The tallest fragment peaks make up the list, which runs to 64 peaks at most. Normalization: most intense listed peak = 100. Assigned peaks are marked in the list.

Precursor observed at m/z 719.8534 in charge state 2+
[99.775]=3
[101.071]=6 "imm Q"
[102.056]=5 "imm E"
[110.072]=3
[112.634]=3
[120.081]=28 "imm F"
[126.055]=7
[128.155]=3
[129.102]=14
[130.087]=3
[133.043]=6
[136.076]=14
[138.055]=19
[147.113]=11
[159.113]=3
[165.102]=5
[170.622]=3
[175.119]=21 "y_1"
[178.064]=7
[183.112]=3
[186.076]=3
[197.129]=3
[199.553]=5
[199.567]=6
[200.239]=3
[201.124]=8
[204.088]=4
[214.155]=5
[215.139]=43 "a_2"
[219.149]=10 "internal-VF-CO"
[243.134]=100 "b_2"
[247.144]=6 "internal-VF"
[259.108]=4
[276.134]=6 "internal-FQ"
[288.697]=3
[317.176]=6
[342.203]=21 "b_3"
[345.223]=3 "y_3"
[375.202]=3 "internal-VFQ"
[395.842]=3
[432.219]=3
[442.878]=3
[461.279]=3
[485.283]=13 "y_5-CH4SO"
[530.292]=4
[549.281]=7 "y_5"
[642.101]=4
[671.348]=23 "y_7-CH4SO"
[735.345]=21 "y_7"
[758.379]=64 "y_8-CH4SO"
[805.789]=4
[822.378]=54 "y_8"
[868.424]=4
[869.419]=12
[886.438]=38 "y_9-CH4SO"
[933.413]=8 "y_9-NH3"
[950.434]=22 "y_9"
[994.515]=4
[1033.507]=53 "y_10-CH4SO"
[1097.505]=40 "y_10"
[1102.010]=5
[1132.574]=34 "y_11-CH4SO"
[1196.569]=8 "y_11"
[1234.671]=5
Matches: {"IEVFQSGEGM[Oxidation]GIR": "confident, 99%"}
Modified residues: oxidation on M10
Theoretical neutral mass: 1437.6922 Da
Precursor mass error: +0.0 ppm
Intensity explained: 75%
Bonds covered: 8 of 12
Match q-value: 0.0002
Neutral mass: 1437.692 Da
Residues whose order the peaks leave open: I1-E2, G7-E8, G9-M10, G11-I12

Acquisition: Organism(s): Schistosoma mansoni. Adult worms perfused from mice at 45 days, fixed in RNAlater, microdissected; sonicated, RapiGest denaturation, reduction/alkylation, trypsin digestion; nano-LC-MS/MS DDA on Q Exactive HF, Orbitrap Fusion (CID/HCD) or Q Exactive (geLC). The sample: material: esophageal fragment; time: adult, 45 days after mouse infection. Digestion of the proteins employed trypsin.